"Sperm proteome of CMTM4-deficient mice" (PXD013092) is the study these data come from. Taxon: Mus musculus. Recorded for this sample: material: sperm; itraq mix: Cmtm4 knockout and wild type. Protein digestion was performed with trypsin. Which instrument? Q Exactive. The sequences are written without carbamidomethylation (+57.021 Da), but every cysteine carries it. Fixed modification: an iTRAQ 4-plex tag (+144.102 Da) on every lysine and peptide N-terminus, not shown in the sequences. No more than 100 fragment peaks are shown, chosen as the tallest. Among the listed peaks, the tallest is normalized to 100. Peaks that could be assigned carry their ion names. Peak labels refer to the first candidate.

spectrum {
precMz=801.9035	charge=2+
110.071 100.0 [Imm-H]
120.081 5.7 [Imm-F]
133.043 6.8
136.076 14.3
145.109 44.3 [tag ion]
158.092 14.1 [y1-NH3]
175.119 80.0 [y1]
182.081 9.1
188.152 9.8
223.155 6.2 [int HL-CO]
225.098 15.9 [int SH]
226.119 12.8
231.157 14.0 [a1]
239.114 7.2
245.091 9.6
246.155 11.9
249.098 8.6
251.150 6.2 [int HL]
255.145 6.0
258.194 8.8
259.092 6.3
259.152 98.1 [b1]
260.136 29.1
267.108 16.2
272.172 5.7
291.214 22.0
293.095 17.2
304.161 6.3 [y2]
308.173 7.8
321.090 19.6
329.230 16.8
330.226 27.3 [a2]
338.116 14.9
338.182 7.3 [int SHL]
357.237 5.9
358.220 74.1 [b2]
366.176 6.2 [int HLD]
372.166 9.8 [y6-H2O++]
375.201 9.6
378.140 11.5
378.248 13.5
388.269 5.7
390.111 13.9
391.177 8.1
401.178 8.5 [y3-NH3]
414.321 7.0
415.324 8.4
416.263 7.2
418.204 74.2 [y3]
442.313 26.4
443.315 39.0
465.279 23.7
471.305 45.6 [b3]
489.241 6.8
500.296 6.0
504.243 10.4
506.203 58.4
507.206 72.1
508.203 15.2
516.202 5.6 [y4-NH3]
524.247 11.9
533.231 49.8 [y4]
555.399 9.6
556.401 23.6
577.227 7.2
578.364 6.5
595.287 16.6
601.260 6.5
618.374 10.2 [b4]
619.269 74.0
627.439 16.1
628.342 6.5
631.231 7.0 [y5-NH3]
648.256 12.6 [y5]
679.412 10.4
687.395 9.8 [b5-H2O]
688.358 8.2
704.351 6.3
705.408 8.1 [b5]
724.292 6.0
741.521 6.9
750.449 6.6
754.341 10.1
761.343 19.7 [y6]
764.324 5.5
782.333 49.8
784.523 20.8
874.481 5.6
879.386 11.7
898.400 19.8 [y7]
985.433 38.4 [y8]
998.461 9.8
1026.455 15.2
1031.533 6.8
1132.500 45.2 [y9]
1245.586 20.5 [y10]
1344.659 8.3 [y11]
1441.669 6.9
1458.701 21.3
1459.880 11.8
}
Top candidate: NVLFSHLDDNER (confident, 99%)
PTMs: only the fixed ones
Explained intensity: 47%
Bond coverage: 11 of 11
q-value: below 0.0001
Neutral mass: 1601.792 Da
Order not fixed by the main ion series: none